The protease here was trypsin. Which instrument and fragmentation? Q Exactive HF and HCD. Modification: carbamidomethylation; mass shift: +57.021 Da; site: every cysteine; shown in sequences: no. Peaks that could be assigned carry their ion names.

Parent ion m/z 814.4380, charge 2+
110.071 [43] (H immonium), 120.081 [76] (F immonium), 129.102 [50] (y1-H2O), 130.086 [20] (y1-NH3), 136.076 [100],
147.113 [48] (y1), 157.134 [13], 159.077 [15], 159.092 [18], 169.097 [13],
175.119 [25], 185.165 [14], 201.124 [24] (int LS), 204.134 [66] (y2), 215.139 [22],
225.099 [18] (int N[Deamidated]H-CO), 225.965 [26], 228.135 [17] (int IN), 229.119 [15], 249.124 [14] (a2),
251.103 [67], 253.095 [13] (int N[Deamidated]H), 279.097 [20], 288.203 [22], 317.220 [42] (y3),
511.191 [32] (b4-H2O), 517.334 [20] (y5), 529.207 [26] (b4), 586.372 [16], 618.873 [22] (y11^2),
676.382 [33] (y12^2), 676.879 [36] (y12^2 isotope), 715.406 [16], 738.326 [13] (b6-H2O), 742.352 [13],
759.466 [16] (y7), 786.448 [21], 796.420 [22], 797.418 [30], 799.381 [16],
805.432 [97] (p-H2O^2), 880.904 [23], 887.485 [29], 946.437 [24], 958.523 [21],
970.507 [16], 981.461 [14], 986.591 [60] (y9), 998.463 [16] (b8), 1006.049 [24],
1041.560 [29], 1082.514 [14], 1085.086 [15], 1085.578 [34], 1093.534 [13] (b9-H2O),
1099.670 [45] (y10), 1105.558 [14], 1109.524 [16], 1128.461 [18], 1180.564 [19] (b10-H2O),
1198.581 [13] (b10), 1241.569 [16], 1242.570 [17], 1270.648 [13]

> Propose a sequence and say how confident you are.
* EFN[Deamidated]HINLELSLLGK [99%]

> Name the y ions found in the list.
y1, y2, y3, y5, y7, y9, y10, y11 and y12.

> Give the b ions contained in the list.
b4, b8 and b10.

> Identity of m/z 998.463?
The peak at m/z 998.463 is the ion b8, which here means the first 8 residues (EFNHINLE), charge 1+.